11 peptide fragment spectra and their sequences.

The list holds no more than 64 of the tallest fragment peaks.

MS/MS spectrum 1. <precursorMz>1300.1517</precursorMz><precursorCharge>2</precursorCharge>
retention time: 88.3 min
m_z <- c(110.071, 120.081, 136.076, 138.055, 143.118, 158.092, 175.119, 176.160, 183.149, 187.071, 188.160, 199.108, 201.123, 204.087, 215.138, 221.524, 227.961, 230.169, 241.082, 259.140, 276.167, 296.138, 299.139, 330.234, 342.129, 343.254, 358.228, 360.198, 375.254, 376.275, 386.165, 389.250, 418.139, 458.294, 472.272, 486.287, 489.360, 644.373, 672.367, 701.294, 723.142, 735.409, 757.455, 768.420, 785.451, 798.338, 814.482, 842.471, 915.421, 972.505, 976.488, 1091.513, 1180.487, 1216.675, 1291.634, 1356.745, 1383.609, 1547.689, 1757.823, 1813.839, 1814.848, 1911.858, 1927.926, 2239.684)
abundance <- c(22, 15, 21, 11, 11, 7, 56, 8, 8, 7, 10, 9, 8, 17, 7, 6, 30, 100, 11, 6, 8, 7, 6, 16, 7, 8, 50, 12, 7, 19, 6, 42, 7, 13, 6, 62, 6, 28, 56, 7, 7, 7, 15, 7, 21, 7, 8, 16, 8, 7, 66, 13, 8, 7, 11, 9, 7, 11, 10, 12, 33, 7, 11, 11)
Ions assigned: y1 at 175.119, y2 at 276.167, y3 at 389.250, y9 at 976.488, y10 at 1091.513, y12 at 1383.609, y16 at 1813.839, b1 at 358.228, b2 at 486.287, b3 at 672.367, b4 at 785.451, b5 at 842.471, y1-NH3 at 158.092, y2-NH3 at 259.140, b4-NH3 at 768.420, a1 at 330.234, a2 at 458.294, a3 at 644.373, a4 at 757.455, a5 at 814.482, IT internal at 215.138, MGND internal at 418.139, imm(Y) at 136.076, whole tag at 230.169, y16+i at 1814.848
Sequence: [TMT6plex]-QQWLGPIYYEDGIMGNDITR isolated at M+1
ID confidence: near certain, 99%
Modifications: a TMT 6/10/11-plex tag on the N-terminus
Matched intensity: 64%
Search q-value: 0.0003

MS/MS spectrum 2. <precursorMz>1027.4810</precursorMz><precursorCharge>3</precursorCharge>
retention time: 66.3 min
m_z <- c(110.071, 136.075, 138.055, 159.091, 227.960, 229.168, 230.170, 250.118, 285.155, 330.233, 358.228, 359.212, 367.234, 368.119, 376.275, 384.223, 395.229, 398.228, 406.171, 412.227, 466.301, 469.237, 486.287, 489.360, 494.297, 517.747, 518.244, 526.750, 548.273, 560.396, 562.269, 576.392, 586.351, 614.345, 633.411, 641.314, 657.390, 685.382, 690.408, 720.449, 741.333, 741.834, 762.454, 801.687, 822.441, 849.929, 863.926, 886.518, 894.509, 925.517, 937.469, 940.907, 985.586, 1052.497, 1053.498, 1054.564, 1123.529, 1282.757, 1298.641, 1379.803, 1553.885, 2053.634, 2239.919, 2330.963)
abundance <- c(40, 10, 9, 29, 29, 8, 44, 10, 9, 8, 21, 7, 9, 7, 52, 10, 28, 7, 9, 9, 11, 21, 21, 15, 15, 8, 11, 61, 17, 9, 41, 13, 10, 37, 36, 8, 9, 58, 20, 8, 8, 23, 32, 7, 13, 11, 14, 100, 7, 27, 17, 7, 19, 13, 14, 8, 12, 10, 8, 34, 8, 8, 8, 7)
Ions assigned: y1 at 376.275, y2 at 489.360, y3 at 576.392, y4 at 633.411, y5 at 762.454, y6 at 925.517, y7 at 1054.564, b1 at 358.228, b2 at 486.287, b3 at 614.345, b4 at 685.382, b5 at 822.441, b6 at 937.469, b6^2 at 469.237, b7 at 1052.497, b7^2 at 526.750, b8 at 1123.529, b8^2 at 562.269, b11^2 at 741.333, b7-H2O^2 at 517.747, a1 at 330.233, a3 at 586.351, a4 at 657.390, HDD internal at 368.119, imm(H) at 110.071, imm(Y) at 136.075, imm(W) at 159.091, whole tag at 230.170, b7-H2O^2+i at 518.244, b11^2+i at 741.834, b7+i at 1053.498
Sequence: [TMT6plex]-QQQAHDDAWGDWNNEEYEGSLK[TMT6plex] isolated at M+2
ID confidence: very likely, 95%
Modifications: a TMT 6/10/11-plex tag on the N-terminus and a TMT 6/10/11-plex tag on K22
Matched intensity: 60%
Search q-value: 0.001
Protein match: Protein lingerer (lig, Q86S05)
Position in protein: 305-326

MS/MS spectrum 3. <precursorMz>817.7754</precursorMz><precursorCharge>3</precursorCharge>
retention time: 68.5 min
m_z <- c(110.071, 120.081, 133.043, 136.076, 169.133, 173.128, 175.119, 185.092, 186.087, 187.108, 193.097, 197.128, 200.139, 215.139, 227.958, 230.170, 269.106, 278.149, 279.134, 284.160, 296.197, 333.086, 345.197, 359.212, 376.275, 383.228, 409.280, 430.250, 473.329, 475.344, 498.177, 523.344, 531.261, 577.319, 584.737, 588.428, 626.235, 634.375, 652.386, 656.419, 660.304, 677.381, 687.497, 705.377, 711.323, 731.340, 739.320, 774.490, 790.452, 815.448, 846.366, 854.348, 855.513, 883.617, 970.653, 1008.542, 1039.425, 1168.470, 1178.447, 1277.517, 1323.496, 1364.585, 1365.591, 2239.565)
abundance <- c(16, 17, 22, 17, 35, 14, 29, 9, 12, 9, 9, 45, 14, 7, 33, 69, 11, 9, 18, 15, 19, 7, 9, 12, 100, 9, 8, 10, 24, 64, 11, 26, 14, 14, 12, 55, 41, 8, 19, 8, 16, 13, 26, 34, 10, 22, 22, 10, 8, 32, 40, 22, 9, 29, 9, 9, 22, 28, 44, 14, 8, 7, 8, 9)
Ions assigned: y1 at 376.275, y2 at 475.344, y3 at 588.428, y4 at 687.497, y6 at 883.617, y7 at 970.653, b2 at 269.106, b5 at 498.177, b6 at 626.235, b7 at 739.320, b8 at 854.348, b10 at 1039.425, b11 at 1168.470, b11^2 at 584.737, b13-H2O at 1364.585, a7 at 711.323, VSP internal at 284.160, PVV internal at 296.197, VSPV internal at 383.228, PVVL internal at 409.280, imm(H) at 110.071, whole tag at 230.170, b13-H2O+i at 1365.591
Sequence: HMDGGQIDGQEITVSPVVLVK[TMT6plex]
ID confidence: near certain, 99%
Modifications: a TMT 6/10/11-plex tag on K21
Matched intensity: 46%
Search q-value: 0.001
Protein match: LD23870p (RnpS1, Q9VHC0)
Position in protein: 280-300

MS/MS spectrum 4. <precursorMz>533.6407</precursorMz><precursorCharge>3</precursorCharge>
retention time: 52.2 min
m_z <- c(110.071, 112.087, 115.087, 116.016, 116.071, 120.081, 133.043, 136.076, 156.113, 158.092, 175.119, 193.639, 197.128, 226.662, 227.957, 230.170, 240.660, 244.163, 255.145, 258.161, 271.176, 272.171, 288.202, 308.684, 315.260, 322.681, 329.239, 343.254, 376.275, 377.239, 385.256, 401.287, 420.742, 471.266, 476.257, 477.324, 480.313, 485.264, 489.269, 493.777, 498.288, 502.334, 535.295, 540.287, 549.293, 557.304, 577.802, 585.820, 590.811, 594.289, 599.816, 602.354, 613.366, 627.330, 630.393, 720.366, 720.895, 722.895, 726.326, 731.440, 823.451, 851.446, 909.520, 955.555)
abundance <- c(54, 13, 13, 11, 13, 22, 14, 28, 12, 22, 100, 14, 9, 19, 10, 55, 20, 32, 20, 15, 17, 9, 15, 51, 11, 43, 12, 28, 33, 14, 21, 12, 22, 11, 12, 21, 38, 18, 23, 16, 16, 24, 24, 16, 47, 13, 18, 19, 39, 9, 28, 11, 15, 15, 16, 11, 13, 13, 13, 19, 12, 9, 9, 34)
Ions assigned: y1 at 175.119, y2 at 288.202, y3 at 401.287, y4 at 502.334, y5 at 630.393, y6 at 731.440, y8 at 955.555, b1^2 at 193.639, b2^2 at 258.161, b3^2 at 322.681, b6^2 at 485.264, b7^2 at 549.293, b8^2 at 599.816, y1-NH3 at 158.092, y2-NH3 at 271.176, y5-NH3 at 613.366, b2-NH3 at 498.288, b3-NH3 at 627.330, b5-NH3 at 851.446, b6-H2O^2 at 476.257, b7-H2O^2 at 540.287, b8-H2O^2 at 590.811, imm(R-NH3) at 112.087, whole tag at 230.170
Sequence: [TMT6plex]-REEE[Dehydrated]LTQTLLR
ID confidence: very likely, 85%
Modifications: a TMT 6/10/11-plex tag on the N-terminus and dehydration on E4
Matched intensity: 45%
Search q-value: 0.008

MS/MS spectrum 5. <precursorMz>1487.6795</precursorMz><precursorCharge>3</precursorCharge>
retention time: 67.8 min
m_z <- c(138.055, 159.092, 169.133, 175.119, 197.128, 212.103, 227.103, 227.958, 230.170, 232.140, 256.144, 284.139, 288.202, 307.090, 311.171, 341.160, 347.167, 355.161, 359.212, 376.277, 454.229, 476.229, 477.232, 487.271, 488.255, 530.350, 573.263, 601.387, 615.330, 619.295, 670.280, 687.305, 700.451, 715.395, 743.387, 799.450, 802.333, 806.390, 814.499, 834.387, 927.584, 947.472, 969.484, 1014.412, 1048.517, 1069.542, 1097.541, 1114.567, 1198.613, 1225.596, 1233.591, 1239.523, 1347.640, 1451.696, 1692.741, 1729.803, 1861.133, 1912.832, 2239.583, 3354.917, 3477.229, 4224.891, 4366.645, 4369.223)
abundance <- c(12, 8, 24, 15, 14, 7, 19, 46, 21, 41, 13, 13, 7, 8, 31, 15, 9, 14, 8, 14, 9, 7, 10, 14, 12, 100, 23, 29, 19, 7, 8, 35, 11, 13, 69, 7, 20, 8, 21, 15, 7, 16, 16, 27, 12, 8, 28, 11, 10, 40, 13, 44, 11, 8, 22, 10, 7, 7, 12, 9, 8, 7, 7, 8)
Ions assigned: y1 at 175.119, y2 at 232.140, y3 at 347.167, y5 at 573.263, y6 at 687.305, y7 at 802.333, y9 at 1014.412, y11 at 1239.523, y15 at 1692.741, y17 at 1912.832, b1 at 359.212, b2 at 487.271, b3 at 615.330, b4 at 743.387, b6 at 969.484, b7 at 1097.541, b8 at 1225.596, b10 at 1451.696, y6-NH3 at 670.280, a4 at 715.395, a7 at 1069.542, PV-CO internal at 169.133, PV internal at 197.128, NP internal at 212.103, PE internal at 227.103, PW-CO internal at 256.144, PW internal at 284.139, PVN internal at 311.171, PWG internal at 341.160, QPE internal at 355.161, PVQE internal at 454.229, imm(W) at 159.092, whole tag at 230.170
Sequence: [TMT6plex]-EQQQPEQQPEYNPEPVNPWGYPVQEPQPDDNPEDGR isolated at M+1
ID confidence: very likely, 85%
Could also be: [TMT6plex]-EQQQPEQQPEYN[Deamidated]PEPVNPWGYPVQEPQPDDNPEDGR (long shot, 10%)
Modifications: a TMT 6/10/11-plex tag on the N-terminus
Matched intensity: 59%
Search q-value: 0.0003
Protein match: Glutactin (Glt, P33438)
Position in protein: 750-785

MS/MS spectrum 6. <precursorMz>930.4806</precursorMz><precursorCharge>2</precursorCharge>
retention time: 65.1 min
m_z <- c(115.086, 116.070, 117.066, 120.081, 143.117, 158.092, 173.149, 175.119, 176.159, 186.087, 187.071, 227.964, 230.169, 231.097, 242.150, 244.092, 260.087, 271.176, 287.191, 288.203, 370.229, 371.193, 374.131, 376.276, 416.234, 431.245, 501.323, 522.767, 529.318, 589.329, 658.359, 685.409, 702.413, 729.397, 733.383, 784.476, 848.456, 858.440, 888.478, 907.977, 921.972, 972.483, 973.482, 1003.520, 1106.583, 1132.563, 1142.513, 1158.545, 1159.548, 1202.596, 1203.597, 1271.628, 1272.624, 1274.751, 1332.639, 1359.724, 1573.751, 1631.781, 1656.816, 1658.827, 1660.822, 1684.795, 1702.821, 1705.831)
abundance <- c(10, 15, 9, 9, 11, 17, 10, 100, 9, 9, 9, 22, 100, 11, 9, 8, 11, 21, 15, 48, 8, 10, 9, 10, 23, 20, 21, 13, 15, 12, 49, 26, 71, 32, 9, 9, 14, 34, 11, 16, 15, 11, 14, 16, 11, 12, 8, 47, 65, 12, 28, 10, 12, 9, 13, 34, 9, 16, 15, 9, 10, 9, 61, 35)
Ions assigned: y1 at 175.119, y2 at 288.203, y5 at 589.329, y6 at 702.413, y8 at 888.478, y11 at 1202.596, b1 at 287.191, b2 at 416.234, b3 at 529.318, b4 at 658.359, b5 at 729.397, b6 at 858.440, b7 at 972.483, b9 at 1158.545, b10 at 1271.628, y1-NH3 at 158.092, y2-NH3 at 271.176, a3 at 501.323, precursor-NH3^2 at 921.972, NA internal at 186.087, AD internal at 187.071, TE internal at 231.097, EN internal at 244.092, ADLA internal at 371.193, whole tag at 230.169, b9+i at 1159.548, b10+i at 1272.624
Sequence: [TMT6plex]-GT[Formyl]LEAENADLATELR
ID confidence: very likely, 90%
Modifications: a TMT 6/10/11-plex tag on the N-terminus and formylation on T2
Matched intensity: 58%
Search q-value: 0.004

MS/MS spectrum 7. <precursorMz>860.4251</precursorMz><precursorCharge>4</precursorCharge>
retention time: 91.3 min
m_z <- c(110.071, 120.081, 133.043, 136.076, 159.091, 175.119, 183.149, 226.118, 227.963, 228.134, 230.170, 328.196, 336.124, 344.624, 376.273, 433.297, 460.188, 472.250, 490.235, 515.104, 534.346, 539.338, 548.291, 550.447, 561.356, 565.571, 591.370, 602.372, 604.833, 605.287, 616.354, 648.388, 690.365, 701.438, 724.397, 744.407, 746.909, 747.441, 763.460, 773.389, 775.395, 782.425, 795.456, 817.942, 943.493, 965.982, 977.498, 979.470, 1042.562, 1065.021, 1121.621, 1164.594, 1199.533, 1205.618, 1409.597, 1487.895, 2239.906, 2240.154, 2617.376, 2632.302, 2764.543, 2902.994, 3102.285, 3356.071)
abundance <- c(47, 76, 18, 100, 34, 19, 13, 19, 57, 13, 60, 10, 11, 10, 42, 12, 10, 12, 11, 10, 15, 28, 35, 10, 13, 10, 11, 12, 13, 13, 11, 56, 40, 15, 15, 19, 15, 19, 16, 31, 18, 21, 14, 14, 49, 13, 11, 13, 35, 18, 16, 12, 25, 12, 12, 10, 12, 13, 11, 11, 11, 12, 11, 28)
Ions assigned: y1 at 175.119, y5 at 605.287, y7 at 775.395, y10 at 1199.533, b4 at 602.372, b9^2 at 548.291, b10^2 at 604.833, b12^2 at 690.365, b13^2 at 746.909, b14^2 at 782.425, b15^2 at 817.942, y4-H2O at 472.250, imm(H) at 110.071, imm(F) at 120.081, imm(C(cam)) at 133.043, imm(Y) at 136.076, imm(W) at 159.091, whole tag at 230.170
Sequence: [TMT6plex]-ITGTGHGNQINGIAAWGDFVYTC[Carbamidomethyl]GIDDSLR isolated at M+1
ID confidence: very likely, 90%
Modifications: a TMT 6/10/11-plex tag on the N-terminus and carbamidomethylation on C23
Matched intensity: 41%
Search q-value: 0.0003

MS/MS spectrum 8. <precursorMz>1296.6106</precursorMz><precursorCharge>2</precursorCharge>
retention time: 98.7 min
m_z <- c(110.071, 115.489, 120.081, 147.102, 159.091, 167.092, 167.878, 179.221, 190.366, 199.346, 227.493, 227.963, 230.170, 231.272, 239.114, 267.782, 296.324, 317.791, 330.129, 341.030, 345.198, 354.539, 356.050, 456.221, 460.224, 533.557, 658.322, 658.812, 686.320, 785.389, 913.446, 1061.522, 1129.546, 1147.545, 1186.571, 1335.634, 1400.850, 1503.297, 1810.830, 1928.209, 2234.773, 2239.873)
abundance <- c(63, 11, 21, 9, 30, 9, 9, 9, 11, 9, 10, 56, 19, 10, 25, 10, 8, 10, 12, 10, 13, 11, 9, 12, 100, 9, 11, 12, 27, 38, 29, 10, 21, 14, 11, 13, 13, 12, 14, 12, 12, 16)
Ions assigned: y4 at 456.221, b1 at 345.198, b2 at 460.224, b4 at 686.320, b5 at 785.389, b6 at 913.446, b8 at 1147.545, b8-H2O at 1129.546, a4 at 658.322, HT internal at 239.114, VDD internal at 330.129, imm(H) at 110.071, imm(F) at 120.081, imm(W) at 159.091, whole tag at 230.170
Sequence: [TMT6plex]-DDPEVQFSWFVDDVEVHTAQ
ID confidence: very likely, 90%
Modifications: a TMT 6/10/11-plex tag on the N-terminus
Matched intensity: 56%
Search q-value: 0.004
Cleavage: one end was not made by the enzyme

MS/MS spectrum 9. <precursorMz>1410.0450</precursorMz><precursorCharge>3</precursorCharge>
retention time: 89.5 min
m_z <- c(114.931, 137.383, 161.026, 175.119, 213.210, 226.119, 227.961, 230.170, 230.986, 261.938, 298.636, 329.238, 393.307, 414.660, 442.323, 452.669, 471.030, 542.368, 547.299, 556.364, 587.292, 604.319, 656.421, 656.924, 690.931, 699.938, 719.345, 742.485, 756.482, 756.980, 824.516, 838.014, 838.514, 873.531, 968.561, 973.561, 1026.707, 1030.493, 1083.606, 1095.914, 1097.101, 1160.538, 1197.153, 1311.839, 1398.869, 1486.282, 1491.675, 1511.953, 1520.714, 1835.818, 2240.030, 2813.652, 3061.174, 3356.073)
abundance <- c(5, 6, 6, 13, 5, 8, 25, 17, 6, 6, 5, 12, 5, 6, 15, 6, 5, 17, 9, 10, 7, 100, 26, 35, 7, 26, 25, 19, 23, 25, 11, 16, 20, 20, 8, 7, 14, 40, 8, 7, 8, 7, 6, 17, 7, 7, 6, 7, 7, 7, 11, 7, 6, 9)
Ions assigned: y1 at 175.119, y5 at 547.299, y6 at 604.319, y7 at 719.345, y10 at 1030.493, y14 at 1520.714, y17 at 1835.818, b1 at 329.238, b2 at 442.323, b3 at 556.364, b5 at 1026.707, b6^2 at 542.368, b8 at 1311.839, b8^2 at 656.421, b9 at 1398.869, b9^2 at 699.938, b10 at 1511.953, b10^2 at 756.482, b11^2 at 838.014, b12^2 at 873.531, b16^2 at 1097.101, b18^2 at 1197.153, y6-NH3 at 587.292, b9-H2O^2 at 690.931, PGA internal at 226.119, whole tag at 230.170, b8^2+i at 656.924, b10^2+i at 756.980, b11^2+i at 838.514
Sequence: [TMT6plex]-VLNK[TMT6plex]LGLDSLYAGC[Carbamidomethyl]TEVTGEEFN[Deamidated]VEPVDDGPGAFR
ID confidence: very likely, 90%
Modifications: a TMT 6/10/11-plex tag on the N-terminus, a TMT 6/10/11-plex tag on K4, carbamidomethylation on C14 and deamidation on N23
Matched intensity: 73%

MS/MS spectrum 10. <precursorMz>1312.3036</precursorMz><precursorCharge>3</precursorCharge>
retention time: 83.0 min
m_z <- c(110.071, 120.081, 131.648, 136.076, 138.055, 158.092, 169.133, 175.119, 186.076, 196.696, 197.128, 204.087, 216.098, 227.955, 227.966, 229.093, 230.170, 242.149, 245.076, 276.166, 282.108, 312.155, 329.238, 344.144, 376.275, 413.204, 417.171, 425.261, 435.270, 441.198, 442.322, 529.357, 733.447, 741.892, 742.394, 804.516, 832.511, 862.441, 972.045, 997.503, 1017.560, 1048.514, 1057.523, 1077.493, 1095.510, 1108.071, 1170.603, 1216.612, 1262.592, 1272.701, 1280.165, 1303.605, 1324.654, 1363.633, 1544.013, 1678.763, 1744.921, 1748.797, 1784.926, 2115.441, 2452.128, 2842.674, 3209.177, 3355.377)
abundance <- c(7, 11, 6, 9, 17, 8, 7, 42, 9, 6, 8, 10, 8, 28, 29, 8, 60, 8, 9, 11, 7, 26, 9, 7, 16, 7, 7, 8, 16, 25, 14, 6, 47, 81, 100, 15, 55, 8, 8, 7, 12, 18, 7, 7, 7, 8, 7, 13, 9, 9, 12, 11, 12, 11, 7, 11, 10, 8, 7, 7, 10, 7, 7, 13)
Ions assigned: y1 at 175.119, y3 at 425.261, y11 at 1262.592, y12 at 1363.633, y16 at 1748.797, b1 at 329.238, b2 at 442.322, b3 at 529.357, b5 at 733.447, b6 at 832.511, b10 at 1272.701, y1-NH3 at 158.092, a6 at 804.516, GGT internal at 216.098, PVD internal at 312.155, VDE internal at 344.144, PVDE internal at 441.198, imm(H) at 110.071, imm(F) at 120.081, whole tag at 230.170
Sequence: [TMT6plex]-VISFGVPVDELEQNPDSEAGEQTSVEFC[Carbamidomethyl]GGTHLR isolated at M+2
ID confidence: very likely, 90%
Modifications: a TMT 6/10/11-plex tag on the N-terminus and carbamidomethylation on C28
Matched intensity: 39%
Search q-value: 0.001

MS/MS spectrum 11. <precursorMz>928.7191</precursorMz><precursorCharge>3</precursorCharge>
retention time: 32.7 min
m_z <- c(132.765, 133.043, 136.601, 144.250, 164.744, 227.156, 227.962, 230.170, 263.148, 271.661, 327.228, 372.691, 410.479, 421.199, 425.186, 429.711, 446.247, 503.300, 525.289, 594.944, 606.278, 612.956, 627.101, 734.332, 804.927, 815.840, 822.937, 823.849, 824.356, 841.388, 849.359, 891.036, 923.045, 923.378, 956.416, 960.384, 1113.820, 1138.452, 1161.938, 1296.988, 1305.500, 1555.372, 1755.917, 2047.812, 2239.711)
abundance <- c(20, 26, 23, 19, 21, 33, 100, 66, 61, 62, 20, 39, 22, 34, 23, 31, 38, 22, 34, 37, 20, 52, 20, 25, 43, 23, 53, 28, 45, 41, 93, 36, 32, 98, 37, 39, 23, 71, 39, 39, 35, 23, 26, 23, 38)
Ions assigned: y4^2 at 271.661, y7^2 at 429.711, y14^2 at 823.849, b2 at 446.247, b3 at 606.278, b4 at 734.332, b5 at 849.359, b8 at 1138.452, y4-NH3 at 525.289, y4-NH3^2 at 263.148, y7-NH3 at 841.388, y7-NH3^2 at 421.199, y8-NH3 at 956.416, precursor-NH3^3 at 923.045, imm(C(cam)) at 133.043, whole tag at 230.170, y14^2+i at 824.356, precursor-NH3^3+i at 923.378
Sequence: [TMT6plex]-TDC[Carbamidomethyl]QDSSDEQNC[Carbamidomethyl]AADSNDRRPN
ID confidence: very likely, 90%
Modifications: a TMT 6/10/11-plex tag on the N-terminus, carbamidomethylation on C3 and carbamidomethylation on C12
Matched intensity: 49%
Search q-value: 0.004
Protein match: Terribly reduced optic lobes, isoform BD (trol, A0ACD4DAU3)
Position in protein: 1315-1336
Cleavage: one end was not made by the enzyme

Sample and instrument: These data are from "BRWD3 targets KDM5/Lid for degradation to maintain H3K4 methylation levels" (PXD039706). Species: Drosophila melanogaster. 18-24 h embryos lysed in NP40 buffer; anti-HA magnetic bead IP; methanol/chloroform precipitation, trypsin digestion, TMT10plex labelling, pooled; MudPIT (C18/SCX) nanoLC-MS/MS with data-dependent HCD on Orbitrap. Sample details: material: embryos; time: 18-24 h after egg laying; extract: anti-HA immunoprecipitation; mixed conditions: BRWD3-HA IP and Oregon-R control IP, 3 replicates each. Digested with trypsin. Acquired on Orbitrap Fusion with HCD.